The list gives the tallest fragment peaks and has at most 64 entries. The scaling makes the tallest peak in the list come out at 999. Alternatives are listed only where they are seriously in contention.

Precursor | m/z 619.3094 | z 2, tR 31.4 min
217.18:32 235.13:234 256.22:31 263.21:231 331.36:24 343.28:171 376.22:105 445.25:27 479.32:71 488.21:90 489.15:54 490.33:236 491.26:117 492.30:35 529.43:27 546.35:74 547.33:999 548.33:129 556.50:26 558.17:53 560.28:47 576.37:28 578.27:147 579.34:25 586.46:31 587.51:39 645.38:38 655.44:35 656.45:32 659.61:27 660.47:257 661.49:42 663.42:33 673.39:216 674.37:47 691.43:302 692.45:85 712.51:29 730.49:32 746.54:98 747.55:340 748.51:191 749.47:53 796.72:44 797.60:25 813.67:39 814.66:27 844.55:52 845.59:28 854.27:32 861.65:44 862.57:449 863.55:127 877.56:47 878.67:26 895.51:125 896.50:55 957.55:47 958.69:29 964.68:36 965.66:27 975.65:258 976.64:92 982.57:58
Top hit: DFLDSLGFSAR(+10.01)
Certainty: 0.99
PTMs: a heavy SILAC label on R11
Theoretical neutral mass: 1236.6014 Da
Matched intensity: 80%
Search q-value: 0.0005
Protein match: Thymidylate synthase (Tyms, P07607)
Protein's organism: Mus musculus
Precursor neutral mass: 1236.604 Da
Order not fixed by the main ion series: D1-F2, A10-R11
Fragment ions:
547.33  y5
862.57  y8
747.55  y7
691.43  b6
975.65  y9
660.47  y6
490.33  y4
235.13  a2
263.21  b2
673.39  b6-H2O
343.28  y3
578.27  b5
548.33  y5 M+1
863.55  y8 M+1
895.51  b8
491.26  b4
376.22  b3
976.64  y9 M+1
488.21  y9++
692.45  b6 M+1
982.57  b9
896.50  b8 M+1
844.55  y8-H2O
560.28  b5-H2O
957.55  y9-H2O
674.37  b6-H2O M+1
877.56  b8-H2O
661.49  y6 M+1
492.30  b4 M+1
663.42  a6
256.22  y2
958.69  y9-H2O M+1
529.43  y5-H2O
878.67  b8-H2O M+1
579.34  b5 M+1

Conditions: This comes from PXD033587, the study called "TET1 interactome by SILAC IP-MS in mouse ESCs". Sample origin: Mus musculus. The study asks whether TET1 has catalytic activity-independent functions at bivalent genes in mouse embryonic stem cells by mapping its protein interactome. FLAG-tagged TET1 immunoprecipitates were compared with empty-vector immunoprecipitates by SILAC, in two label-swapped biological replicates. Recorded for this sample: material: embryonic stem cells; silac mix: empty vector IP (light) vs Tet1 FLAG IP (heavy). Cleavage enzyme: trypsin. The peptide ions were fragmented by CID; the mass spectrometer was LTQ Orbitrap Velos. Expect fragment mass errors of up to 0.5 m/z.